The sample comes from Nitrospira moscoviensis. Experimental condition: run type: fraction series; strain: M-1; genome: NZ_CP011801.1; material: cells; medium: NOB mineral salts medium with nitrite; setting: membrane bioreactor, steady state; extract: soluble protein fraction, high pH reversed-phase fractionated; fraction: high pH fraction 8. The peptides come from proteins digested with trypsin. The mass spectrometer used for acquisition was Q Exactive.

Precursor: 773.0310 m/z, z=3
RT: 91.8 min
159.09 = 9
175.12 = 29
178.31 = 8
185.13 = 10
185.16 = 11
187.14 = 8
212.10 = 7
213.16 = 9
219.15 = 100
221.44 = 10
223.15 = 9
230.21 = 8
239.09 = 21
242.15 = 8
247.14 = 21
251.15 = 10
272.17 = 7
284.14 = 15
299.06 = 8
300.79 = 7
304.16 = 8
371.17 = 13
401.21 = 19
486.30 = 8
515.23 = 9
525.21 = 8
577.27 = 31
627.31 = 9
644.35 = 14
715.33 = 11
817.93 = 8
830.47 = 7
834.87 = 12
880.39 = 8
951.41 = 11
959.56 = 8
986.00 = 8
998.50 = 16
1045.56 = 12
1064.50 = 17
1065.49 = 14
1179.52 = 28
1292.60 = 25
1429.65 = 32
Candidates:
1. FVGDSPWVHLDIASTDWSER - 99%
PTMs: none | Formula: C105H149N27O33 | Calculated monoisotopic mass: 2316.0811 Da | Matched intensity: 58% | Bonds covered: 9 of 19 | Organism: Nitrospira moscoviensis | Measured neutral mass: 2316.071 Da | Residues whose order the peaks leave open: F1-V2, D4-V8, A13-D16, W17-E19
Peak annotations: 219.15 a2, 1429.65 y12, 577.27 y4, 175.12 y1, 1179.52 y10, 1292.60 y11, 247.14 b2, 1064.50 y9, 284.14 int(PW), 371.17 int(SPW), 951.41 y8, 715.33 y12++, 185.13 int(IA), 251.15 int(HL), 223.15 int(HL-CO), 159.09 Imm-W, 304.16 b3